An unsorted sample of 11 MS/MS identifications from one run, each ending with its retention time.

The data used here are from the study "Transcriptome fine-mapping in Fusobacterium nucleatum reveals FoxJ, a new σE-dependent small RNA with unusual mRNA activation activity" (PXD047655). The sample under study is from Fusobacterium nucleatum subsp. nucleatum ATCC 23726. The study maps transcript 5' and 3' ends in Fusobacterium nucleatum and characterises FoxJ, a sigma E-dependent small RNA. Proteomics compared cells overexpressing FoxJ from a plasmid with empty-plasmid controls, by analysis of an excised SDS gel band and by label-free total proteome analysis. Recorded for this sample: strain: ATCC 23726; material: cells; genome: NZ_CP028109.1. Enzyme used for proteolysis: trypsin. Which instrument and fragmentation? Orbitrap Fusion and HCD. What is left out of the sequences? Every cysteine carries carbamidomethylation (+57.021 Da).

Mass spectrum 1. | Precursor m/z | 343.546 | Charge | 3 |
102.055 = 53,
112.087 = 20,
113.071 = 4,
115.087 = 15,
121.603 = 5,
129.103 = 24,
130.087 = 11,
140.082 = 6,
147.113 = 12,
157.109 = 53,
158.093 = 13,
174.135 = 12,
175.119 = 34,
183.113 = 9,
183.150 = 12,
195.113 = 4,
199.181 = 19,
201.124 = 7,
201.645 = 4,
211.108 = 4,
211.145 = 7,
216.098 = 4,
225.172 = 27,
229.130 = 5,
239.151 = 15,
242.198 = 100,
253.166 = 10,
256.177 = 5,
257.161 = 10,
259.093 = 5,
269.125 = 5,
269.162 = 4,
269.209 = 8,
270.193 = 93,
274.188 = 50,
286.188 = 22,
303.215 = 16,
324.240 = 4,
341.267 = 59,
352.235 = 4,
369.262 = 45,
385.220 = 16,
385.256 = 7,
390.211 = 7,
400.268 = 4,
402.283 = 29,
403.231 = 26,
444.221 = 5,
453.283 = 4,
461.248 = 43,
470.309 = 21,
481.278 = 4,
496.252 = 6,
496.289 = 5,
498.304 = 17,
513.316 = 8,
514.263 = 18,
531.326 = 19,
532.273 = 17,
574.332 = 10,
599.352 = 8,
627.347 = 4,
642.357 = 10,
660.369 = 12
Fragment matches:
| m/z | ion |
|---|---|
| 147.113 | y1 +K |
| 303.215 | y2 +R |
| 402.283 | y3 +V |
| 201.645 | y3²⁺ |
| 531.326 | y4 +E |
| 660.369 | y5 +E |
| 270.193 | b2 +RI |
| 369.262 | b3 +V |
| 498.304 | b4 +E |
| 627.347 | b5 +E |
| 129.103 | y1-H2O |
| 130.087 | y1-NH3 |
| 286.188 | y2-NH3 |
| 385.256 | y3-NH3 |
| 513.316 | y4-H2O |
| 257.161 | y4-H2O²⁺ |
| 642.357 | y5-H2O |
| 253.166 | b2-NH3 |
| 352.235 | b3-NH3 |
| 481.278 | b4-NH3 |
| 242.198 | a2 |
| 341.267 | a3 |
| 470.309 | a4 |
| 599.352 | a5 |
| 256.177 | internal-VR |
| 259.093 | internal-EE |
| 385.220 | internal-EVR |
| 514.263 | internal-EEVR |
| 102.055 | E immonium |
| 112.087 | R-NH3 immonium |
Proposed sequence: RIVEEVRK
Certainty: 99%
Close rivals: none close
RT: 26.8 min

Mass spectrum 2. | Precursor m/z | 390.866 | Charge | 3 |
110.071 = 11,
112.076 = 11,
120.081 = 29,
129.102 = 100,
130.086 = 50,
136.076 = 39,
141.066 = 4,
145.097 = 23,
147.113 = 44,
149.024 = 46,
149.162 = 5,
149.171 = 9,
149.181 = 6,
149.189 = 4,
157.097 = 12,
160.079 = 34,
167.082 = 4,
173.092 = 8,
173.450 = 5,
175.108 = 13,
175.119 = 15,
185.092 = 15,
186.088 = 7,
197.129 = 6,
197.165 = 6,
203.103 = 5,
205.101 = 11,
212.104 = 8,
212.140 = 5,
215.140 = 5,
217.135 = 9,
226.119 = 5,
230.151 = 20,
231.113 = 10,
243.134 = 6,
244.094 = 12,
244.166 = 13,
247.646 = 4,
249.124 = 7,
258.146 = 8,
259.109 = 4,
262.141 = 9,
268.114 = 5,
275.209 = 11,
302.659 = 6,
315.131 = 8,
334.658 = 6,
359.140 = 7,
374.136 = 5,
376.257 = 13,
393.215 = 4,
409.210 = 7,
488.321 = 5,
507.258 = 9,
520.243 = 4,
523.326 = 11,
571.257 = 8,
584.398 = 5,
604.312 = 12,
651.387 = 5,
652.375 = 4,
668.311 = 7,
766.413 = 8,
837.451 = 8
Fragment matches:
| m/z | ion |
|---|---|
| 147.113 | y1 +K |
| 275.209 | y2 +K |
| 376.257 | y3 +T |
| 523.326 | y4 +F |
| 652.375 | y5 +E |
| 766.413 | y6 +N |
| 837.451 | y7 +A |
| 129.102 | y1-H2O |
| 130.086 | y1-NH3 |
| 205.101 | a2 |
| 315.131 | internal-ANE |
| 120.081 | F immonium |
Proposed sequence: MTTANEFTKK
Certainty: 99%
Close rivals: none close
RT: 39.4 min

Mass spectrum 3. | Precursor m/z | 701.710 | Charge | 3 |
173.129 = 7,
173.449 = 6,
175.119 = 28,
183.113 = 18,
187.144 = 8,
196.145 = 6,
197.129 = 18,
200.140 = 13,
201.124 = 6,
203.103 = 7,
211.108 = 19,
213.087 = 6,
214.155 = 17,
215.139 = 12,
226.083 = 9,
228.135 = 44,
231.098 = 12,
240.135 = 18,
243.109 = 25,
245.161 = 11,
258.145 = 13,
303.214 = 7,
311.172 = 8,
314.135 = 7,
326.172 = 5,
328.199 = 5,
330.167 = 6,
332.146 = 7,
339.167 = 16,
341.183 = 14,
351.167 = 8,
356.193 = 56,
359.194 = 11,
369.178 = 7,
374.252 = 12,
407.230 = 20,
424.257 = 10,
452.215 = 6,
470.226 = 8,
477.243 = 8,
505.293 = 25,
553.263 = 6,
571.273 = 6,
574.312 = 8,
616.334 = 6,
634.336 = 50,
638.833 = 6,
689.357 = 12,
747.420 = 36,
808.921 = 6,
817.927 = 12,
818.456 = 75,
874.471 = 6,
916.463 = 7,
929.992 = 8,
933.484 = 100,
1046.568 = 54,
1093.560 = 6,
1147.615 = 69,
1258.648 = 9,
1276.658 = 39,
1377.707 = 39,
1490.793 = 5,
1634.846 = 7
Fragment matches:
| m/z | ion |
|---|---|
| 175.119 | y1 +R |
| 303.214 | y2 +K |
| 374.252 | y3 +A |
| 505.293 | y4 +M |
| 634.336 | y5 +E |
| 747.420 | y6 +I |
| 818.456 | y7 +A |
| 933.484 | y8 +D |
| 1046.568 | y9 +L |
| 1147.615 | y10 +T |
| 574.312 | y10²⁺ |
| 1276.658 | y11 +E |
| 638.833 | y11²⁺ |
| 1377.707 | y12 +T |
| 689.357 | y12²⁺ |
| 1490.793 | y13 +L |
| 1634.846 | y15 +GS |
| 817.927 | y15²⁺ |
| 874.471 | y16²⁺ +I |
| 228.135 | b2 +LN |
| 356.193 | b3 +Q |
| 916.463 | y8-NH3 |
| 1258.648 | y11-H2O |
| 808.921 | y15-H2O²⁺ |
| 929.992 | y17-NH3²⁺ |
| 211.108 | b2-NH3 |
| 339.167 | b3-NH3 |
| 200.140 | a2 |
| 328.199 | a3 |
| 173.129 | internal-SL-CO |
| 183.113 | internal-SL-H2O |
| 187.144 | internal-LT-CO |
| 197.129 | internal-LT-H2O |
| 201.124 | internal-SL |
| 203.103 | internal-TE-CO |
| 213.087 | internal-TE-H2O |
| 215.139 | internal-LT |
| 231.098 | internal-TE |
| 240.135 | internal-IGS-H2O |
| 243.109 | internal-NQ |
| 258.145 | internal-IGS |
| 314.135 | internal-TET-H2O |
| 330.167 | internal-TLD |
| 332.146 | internal-TET |
| 359.194 | internal-GSLT |
Proposed sequence: LNQIGSLTETLDAIEMAKR
Certainty: 99%
Close rivals: none close
RT: 114.1 min

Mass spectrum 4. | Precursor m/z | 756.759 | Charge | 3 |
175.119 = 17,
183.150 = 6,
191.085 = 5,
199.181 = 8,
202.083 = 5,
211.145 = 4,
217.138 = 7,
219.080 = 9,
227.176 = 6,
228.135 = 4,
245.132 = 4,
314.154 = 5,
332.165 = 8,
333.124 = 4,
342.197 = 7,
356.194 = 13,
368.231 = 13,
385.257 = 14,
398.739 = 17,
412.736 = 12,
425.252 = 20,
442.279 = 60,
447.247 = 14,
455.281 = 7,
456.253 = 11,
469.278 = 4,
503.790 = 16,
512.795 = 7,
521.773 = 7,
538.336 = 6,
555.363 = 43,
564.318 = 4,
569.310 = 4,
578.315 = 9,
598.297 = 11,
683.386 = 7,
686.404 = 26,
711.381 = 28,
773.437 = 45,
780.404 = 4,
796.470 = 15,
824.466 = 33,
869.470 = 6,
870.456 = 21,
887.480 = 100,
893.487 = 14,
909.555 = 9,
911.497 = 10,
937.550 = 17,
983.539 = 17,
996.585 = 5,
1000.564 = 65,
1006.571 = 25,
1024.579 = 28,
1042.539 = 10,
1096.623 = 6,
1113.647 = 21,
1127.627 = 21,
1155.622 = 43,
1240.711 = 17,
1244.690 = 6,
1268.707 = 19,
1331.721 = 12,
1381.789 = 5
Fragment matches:
| m/z | ion |
|---|---|
| 175.119 | y1 +R |
| 385.257 | y3 +PI |
| 442.279 | y4 +G |
| 555.363 | y5 +L |
| 686.404 | y6 +M |
| 773.437 | y7 +S |
| 887.480 | y8 +N |
| 1000.564 | y9 +L |
| 1113.647 | y10 +L |
| 1244.690 | y11 +M |
| 1331.721 | y12 +S |
| 211.145 | b2 +LP |
| 711.381 | b6 |
| 356.194 | b6²⁺ |
| 824.466 | b7 +L |
| 412.736 | b7²⁺ |
| 937.550 | b8 +L |
| 469.278 | b8²⁺ |
| 1024.579 | b9 +S |
| 512.795 | b9²⁺ |
| 1155.622 | b10 +M |
| 578.315 | b10²⁺ |
| 1268.707 | b11 +L |
| 1381.789 | b12 +L |
| 368.231 | y3-NH3 |
| 425.252 | y4-NH3 |
| 538.336 | y5-NH3 |
| 869.470 | y8-H2O |
| 870.456 | y8-NH3 |
| 983.539 | y9-NH3 |
| 1096.623 | y10-NH3 |
| 1006.571 | b9-H2O |
| 503.790 | b9-H2O²⁺ |
| 569.310 | b10-H2O²⁺ |
| 183.150 | a2 |
| 683.386 | a6 |
| 796.470 | a7 |
| 909.555 | a8 |
| 996.585 | a9 |
| 1127.627 | a10 |
| 1240.711 | a11 |
| 191.085 | internal-SM-CO |
| 199.181 | internal-LL-CO |
| 202.083 | internal-NS |
| 217.138 | internal-ML-CO |
| 219.080 | internal-SM |
| 227.176 | internal-LL |
| 228.135 | internal-LN |
| 245.132 | internal-ML |
| 314.154 | internal-LSM-H2O |
| 332.165 | internal-LSM |
| 333.124 | internal-NSM |
| 598.297 | internal-PSREQ |
Proposed sequence: LPSREQLLSMLLNSMLGPIR
Certainty: 99%
Close rivals: none close
RT: 132.5 min

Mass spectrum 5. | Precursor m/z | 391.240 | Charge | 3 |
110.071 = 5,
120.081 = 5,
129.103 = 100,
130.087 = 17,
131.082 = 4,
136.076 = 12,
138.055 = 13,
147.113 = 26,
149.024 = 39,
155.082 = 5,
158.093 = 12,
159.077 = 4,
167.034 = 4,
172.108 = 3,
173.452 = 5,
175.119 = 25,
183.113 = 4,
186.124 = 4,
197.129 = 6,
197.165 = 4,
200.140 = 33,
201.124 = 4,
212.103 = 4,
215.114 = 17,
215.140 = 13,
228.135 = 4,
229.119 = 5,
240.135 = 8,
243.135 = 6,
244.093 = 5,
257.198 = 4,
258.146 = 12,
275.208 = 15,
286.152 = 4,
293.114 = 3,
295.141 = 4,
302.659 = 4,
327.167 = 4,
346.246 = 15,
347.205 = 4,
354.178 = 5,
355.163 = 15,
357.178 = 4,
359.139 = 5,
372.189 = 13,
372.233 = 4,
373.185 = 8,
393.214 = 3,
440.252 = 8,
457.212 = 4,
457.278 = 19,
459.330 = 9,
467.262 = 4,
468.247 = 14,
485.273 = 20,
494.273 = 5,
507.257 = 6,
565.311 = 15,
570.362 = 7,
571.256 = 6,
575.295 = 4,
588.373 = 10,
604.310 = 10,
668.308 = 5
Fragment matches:
| m/z | ion |
|---|---|
| 147.113 | y1 +K |
| 275.208 | y2 +K |
| 346.246 | y3 +A |
| 459.330 | y4 +I |
| 588.373 | y5 +E |
| 258.146 | b2 +KE |
| 372.189 | b3 +N |
| 485.273 | b4 +I |
| 129.103 | y1-H2O |
| 130.087 | y1-NH3 |
| 257.198 | y2-H2O |
| 570.362 | y5-H2O |
| 240.135 | b2-H2O |
| 354.178 | b3-H2O |
| 355.163 | b3-NH3 |
| 467.262 | b4-H2O |
| 468.247 | b4-NH3 |
| 440.252 | b8-H2O²⁺ |
| 457.278 | a4 |
| 357.178 | internal-ENI |
Proposed sequence: KENIVEIAKK
Certainty: 99%
Close rivals: none close
RT: 40.5 min

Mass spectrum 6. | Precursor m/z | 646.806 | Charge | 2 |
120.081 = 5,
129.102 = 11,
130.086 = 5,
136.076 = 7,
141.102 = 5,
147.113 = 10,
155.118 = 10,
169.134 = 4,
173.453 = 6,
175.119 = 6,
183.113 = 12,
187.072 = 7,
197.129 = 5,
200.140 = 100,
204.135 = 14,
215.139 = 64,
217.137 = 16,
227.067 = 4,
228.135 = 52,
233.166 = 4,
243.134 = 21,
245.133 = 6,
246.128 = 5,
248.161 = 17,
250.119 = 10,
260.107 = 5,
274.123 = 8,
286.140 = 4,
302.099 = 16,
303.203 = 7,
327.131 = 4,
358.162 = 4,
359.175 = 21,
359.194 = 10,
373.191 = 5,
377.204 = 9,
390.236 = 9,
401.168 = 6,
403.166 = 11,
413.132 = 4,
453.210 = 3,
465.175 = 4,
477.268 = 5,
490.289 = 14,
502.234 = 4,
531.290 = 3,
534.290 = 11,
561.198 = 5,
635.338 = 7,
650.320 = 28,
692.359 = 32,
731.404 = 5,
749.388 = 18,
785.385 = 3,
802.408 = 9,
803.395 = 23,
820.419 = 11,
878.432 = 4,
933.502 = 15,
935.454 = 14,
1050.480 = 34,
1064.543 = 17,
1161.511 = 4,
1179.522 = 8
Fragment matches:
| m/z | ion |
|---|---|
| 147.113 | y1 +K |
| 248.161 | y2 +T |
| 377.204 | y3 +E |
| 490.289 | y4 +L |
| 650.320 | y5 +C |
| 749.388 | y6 +V |
| 878.432 | y7 +E |
| 935.454 | y8 +G |
| 1050.480 | y9 +D |
| 1179.522 | y10 +E |
| 243.134 | b2 +LE |
| 358.162 | b3 +D |
| 129.102 | y1-H2O |
| 130.086 | y1-NH3 |
| 359.194 | y3-H2O |
| 1161.511 | y10-H2O |
| 215.139 | a2 |
| 286.140 | internal-GEV |
| 302.099 | internal-EDG |
| 373.191 | internal-VCL |
| 401.168 | internal-DGEV |
| 403.166 | internal-CLE |
| 502.234 | internal-EVCL |
Proposed sequence: LEDGEVCLETK
Certainty: 99%
Close rivals: none close
Looks chimeric with: NIMIQGTGSSVGK (2+, m/z 646.34): y2 204.135, b2 228.135, y3 303.203, b3 359.175, y4 390.236, y5 477.268, y6 534.290, y7 635.338, y8 692.359, y9 820.419, y10 933.502, y11 1064.543
RT: 56.8 min

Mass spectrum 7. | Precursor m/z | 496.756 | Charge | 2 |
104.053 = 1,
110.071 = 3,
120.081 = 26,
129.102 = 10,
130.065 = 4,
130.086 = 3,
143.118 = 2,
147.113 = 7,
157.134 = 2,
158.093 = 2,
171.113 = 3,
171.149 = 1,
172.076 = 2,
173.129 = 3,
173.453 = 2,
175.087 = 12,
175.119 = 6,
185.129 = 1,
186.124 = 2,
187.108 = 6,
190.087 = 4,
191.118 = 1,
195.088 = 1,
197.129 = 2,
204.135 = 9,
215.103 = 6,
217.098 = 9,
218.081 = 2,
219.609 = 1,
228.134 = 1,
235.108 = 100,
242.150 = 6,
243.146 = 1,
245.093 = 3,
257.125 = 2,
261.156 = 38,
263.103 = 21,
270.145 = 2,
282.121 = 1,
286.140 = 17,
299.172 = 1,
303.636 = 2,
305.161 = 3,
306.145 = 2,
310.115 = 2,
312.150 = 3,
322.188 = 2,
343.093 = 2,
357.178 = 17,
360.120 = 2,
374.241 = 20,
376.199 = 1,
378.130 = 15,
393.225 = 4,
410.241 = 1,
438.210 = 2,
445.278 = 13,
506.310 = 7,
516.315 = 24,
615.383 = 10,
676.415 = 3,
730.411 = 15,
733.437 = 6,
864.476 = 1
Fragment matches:
| m/z | ion |
|---|---|
| 147.113 | y1 +K |
| 204.135 | y2 +G |
| 261.156 | y3 +G |
| 374.241 | y4 +I |
| 445.278 | y5 +A |
| 516.315 | y6 +A |
| 615.383 | y7 +V |
| 730.411 | y8 +D |
| 263.103 | b2 +DF |
| 378.130 | b3 +D |
| 129.102 | y1-H2O |
| 130.086 | y1-NH3 |
| 186.124 | y2-H2O |
| 187.108 | y2-NH3 |
| 243.146 | y3-H2O |
| 245.093 | b2-H2O |
| 360.120 | b3-H2O |
| 235.108 | a2 |
| 143.118 | internal-VA-CO |
| 157.134 | internal-AI-CO |
| 171.113 | internal-VA |
| 185.129 | internal-AI |
| 215.103 | internal-DV |
| 228.134 | internal-IGG |
| 242.150 | internal-VAA |
| 286.140 | internal-DVA |
| 299.172 | internal-AIGG |
| 357.178 | internal-DVAA |
| 120.081 | F immonium |
Proposed sequence: DFDVAAIGGK
Certainty: 99%
Close rivals: none close
Looks chimeric with: KDGHANMGGILAFR (3+, m/z 496.26): y1 175.119, y2 322.188, y3 393.225, b4 438.210, y4 506.310, y6 676.415, y7 733.437, y8 864.476
RT: 75.4 min

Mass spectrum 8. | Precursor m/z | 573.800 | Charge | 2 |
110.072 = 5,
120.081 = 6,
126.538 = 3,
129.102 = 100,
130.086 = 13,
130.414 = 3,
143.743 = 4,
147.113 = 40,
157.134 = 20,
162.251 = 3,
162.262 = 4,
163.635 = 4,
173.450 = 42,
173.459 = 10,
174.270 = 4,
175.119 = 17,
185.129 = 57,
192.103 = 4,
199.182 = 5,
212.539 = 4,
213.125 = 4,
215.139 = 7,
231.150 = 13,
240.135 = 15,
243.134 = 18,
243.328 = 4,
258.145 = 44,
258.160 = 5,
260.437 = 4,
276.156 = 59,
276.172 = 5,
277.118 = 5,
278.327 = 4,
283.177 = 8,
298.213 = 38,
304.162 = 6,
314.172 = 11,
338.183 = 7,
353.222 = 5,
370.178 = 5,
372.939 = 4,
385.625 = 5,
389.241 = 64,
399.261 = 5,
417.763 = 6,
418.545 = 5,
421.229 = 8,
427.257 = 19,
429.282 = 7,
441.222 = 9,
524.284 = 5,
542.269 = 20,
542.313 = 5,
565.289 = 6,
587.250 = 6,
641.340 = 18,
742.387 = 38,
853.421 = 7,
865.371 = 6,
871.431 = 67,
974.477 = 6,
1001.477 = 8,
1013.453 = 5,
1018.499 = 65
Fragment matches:
| m/z | ion |
|---|---|
| 175.119 | y1 +R |
| 304.162 | y2 +E |
| 441.222 | y3 +H |
| 542.269 | y4 +T |
| 641.340 | y5 +V |
| 742.387 | y6 +T |
| 871.431 | y7 +E |
| 1018.499 | y8 +F |
| 276.172 | b2 +KF |
| 853.421 | y7-H2O |
| 1001.477 | y8-NH3 |
| 258.160 | b2-H2O |
| 565.289 | precursor-NH3²⁺ |
| 338.183 | internal-VTH |
| 110.072 | H immonium |
| 120.081 | F immonium |
Proposed sequence: KFETVTHER
Certainty: 99%
Close rivals: none close
RT: 29.4 min

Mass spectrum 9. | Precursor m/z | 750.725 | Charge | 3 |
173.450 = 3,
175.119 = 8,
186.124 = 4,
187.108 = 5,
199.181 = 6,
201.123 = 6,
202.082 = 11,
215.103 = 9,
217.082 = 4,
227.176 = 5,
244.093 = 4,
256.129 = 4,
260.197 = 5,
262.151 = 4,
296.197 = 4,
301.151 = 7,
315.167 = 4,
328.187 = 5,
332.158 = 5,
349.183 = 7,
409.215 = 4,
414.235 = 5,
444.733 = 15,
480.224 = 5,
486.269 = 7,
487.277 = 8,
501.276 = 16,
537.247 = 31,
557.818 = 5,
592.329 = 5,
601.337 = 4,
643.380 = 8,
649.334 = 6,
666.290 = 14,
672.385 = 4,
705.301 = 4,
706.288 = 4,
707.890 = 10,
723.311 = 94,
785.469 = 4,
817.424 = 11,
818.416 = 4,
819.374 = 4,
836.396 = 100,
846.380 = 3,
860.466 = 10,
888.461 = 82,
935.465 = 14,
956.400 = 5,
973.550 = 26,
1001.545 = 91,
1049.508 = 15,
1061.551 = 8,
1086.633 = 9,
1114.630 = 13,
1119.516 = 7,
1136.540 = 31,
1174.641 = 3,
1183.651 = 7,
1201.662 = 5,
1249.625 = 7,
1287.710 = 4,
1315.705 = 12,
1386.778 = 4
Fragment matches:
| m/z | ion |
|---|---|
| 175.119 | y1 +R |
| 262.151 | y2 +S |
| 349.183 | y3 +S |
| 480.224 | y4 +M |
| 537.247 | y5 +G |
| 666.290 | y6 +E |
| 723.311 | y7 +G |
| 836.396 | y8 +L |
| 935.465 | y9 +V |
| 1049.508 | y10 +N |
| 1136.540 | y11 +S |
| 1249.625 | y12 +I |
| 217.082 | b2 +SE |
| 486.269 | b4 +LR |
| 649.334 | b5 +Y |
| 817.424 | b7 +PA |
| 409.215 | b7²⁺ |
| 888.461 | b8 +A |
| 444.733 | b8²⁺ |
| 1001.545 | b9 +I |
| 501.276 | b9²⁺ |
| 1114.630 | b10 +I |
| 557.818 | b10²⁺ |
| 1201.662 | b11 +S |
| 601.337 | b11²⁺ |
| 1315.705 | b12 +N |
| 707.890 | b13²⁺ +V |
| 332.158 | y3-NH3 |
| 705.301 | y7-H2O |
| 706.288 | y7-NH3 |
| 819.374 | y8-NH3 |
| 1119.516 | y11-NH3 |
| 1183.651 | b11-H2O |
| 592.329 | b11-H2O²⁺ |
| 860.466 | a8 |
| 973.550 | a9 |
| 1086.633 | a10 |
| 1287.710 | a12 |
| 199.181 | internal-II-CO |
| 201.123 | internal-IS |
| 202.082 | internal-SN |
| 227.176 | internal-II |
| 244.093 | internal-GEG |
| 301.151 | internal-SNV |
| 315.167 | internal-ISN |
| 414.235 | internal-ISNV |
Proposed sequence: SELRYPAAIISNVLGEGMSSR
Certainty: 99%
Close rivals: none close
RT: 115.5 min

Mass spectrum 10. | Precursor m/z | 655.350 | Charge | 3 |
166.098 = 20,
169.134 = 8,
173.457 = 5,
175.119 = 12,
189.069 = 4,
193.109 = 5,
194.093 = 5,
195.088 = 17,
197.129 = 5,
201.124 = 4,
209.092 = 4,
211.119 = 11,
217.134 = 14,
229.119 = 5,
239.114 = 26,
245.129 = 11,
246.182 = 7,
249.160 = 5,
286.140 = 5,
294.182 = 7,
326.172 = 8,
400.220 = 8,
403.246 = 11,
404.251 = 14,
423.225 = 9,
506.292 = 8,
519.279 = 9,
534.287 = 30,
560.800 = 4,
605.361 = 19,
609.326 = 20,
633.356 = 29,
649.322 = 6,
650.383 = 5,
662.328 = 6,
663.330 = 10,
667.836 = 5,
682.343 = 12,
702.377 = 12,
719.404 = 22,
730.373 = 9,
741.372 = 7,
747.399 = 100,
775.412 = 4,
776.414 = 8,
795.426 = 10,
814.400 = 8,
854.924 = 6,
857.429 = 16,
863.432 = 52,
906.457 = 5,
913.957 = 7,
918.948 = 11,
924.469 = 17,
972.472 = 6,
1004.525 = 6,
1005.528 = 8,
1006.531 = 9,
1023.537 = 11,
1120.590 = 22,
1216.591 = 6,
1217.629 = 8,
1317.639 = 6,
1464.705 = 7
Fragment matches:
| m/z | ion |
|---|---|
| 246.182 | y2 +VK |
| 404.251 | y4 +SA |
| 519.279 | y5 +D |
| 682.343 | y6 +Y |
| 795.426 | y7 +L |
| 924.469 | y8 +E |
| 1023.537 | y9 +V |
| 1120.590 | y10 +P |
| 560.800 | y10²⁺ |
| 609.326 | y11²⁺ +P |
| 403.246 | b3 +RVF |
| 534.287 | b4 +M |
| 633.356 | b5 +V |
| 747.399 | b6 +N |
| 906.457 | y8-H2O |
| 1005.528 | y9-H2O |
| 730.373 | b6-NH3 |
| 506.292 | a4 |
| 605.361 | a5 |
| 719.404 | a6 |
| 169.134 | internal-PV-CO |
| 197.129 | internal-PV |
| 201.124 | internal-VE-CO |
| 229.119 | internal-VE |
| 294.182 | internal-PPV |
| 326.172 | internal-PVE |
| 423.225 | internal-PPVE |
| 1006.531 | y9-H2O iso1 |
Proposed sequence: RVFMVNPPVELYDSAVK
Certainty: 99%
Close rivals: none close
RT: 96.2 min

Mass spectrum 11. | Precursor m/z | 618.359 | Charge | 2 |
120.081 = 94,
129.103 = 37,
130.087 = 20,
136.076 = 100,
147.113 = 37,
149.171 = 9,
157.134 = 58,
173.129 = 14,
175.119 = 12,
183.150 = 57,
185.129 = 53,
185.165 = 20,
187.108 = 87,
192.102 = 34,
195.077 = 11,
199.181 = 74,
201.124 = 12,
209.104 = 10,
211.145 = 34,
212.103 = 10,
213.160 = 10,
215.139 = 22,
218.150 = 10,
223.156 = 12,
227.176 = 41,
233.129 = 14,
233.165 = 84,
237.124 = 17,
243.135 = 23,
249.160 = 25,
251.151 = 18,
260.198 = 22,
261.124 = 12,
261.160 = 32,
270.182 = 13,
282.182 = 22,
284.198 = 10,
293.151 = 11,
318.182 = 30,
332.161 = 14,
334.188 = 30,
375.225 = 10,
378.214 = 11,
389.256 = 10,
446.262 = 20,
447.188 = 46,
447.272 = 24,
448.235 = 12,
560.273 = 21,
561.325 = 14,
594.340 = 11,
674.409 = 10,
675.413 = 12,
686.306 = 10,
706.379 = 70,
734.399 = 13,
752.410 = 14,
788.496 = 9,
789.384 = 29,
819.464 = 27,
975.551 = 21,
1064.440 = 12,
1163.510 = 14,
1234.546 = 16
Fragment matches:
| m/z | ion |
|---|---|
| 147.113 | y1 +K |
| 260.198 | y2 +L |
| 375.225 | y3 +D |
| 446.262 | y4 +A |
| 706.379 | y6 +PY |
| 819.464 | y7 +L |
| 975.551 | y9 +GV |
| 261.160 | b2 +FL |
| 318.182 | b3 +G |
| 129.103 | y1-H2O |
| 130.087 | y1-NH3 |
| 233.165 | a2 |
| 270.182 | internal-LGV |
| 332.161 | internal-PYA |
| 447.188 | internal-PYAD |
| 560.273 | internal-PYADL |
| 120.081 | F immonium |
| 136.076 | Y immonium |
Proposed sequence: FLGVLPYADLK
Certainty: 90%
Close rivals: none close
RT: 103.9 min